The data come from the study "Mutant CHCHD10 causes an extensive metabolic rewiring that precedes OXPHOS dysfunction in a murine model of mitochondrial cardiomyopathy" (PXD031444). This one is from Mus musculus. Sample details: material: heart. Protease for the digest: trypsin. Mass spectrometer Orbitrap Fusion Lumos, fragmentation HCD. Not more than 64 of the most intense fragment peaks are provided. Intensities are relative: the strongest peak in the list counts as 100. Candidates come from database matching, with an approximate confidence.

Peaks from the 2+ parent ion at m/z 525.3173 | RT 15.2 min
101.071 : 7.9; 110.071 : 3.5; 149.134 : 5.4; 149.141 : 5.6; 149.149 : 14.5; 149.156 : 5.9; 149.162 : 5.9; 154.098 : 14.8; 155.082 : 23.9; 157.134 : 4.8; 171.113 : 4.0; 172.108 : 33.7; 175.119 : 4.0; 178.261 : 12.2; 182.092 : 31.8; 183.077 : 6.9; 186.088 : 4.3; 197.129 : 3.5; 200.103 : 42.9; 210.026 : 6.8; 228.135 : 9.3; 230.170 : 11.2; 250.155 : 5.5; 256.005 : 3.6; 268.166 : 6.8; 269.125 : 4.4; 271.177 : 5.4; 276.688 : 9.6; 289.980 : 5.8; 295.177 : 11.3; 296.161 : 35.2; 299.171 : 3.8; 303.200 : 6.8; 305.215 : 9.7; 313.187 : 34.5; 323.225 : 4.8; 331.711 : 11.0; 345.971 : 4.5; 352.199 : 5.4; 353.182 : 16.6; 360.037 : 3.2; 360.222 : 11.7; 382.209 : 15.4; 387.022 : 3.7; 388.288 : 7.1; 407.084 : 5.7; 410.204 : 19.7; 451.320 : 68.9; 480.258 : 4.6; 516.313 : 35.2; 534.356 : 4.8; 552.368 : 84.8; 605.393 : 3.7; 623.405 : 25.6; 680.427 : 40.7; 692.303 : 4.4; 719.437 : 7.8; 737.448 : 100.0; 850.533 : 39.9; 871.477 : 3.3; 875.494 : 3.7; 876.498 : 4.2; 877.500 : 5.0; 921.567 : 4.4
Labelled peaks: 451.320 [y1]; 552.368 [y2]; 623.405 [y3]; 680.427 [y4]; 737.448 [y5]; 850.533 [y6]; 921.567 [y7]; 200.103 [b2]; 313.187 [b3]; 534.356 [y2-H2O]; 605.393 [y3-H2O]; 331.711 [y4-H2O 2+]; 719.437 [y5-H2O]; 360.222 [y5-H2O 2+]; 182.092 [b2-H2O]; 183.077 [b2-NH3]; 295.177 [b3-H2O]; 296.161 [b3-NH3]; 352.199 [b4-H2O]; 353.182 [b4-NH3]; 410.204 [b5-NH3]; 480.258 [b6-H2O]; 101.071 [a1]; 172.108 [a2]; 516.313 [precursor-H2O 2+]; 171.113 [int. LG]; 186.088 [int. GGA]; 228.135 [int. LGG]; 299.171 [int. ALGG]; 305.215 [intact tag]
Rank 1: QALGGATK[TMTpro], near certain, 99%
Formula: C39[13C]7H81N11[15N]2O14
Calculated monoisotopic mass: 1048.6201 Da
Explained intensity: 75%
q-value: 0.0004
Measured neutral mass: 1048.620 Da
Order not shown by the fragments: none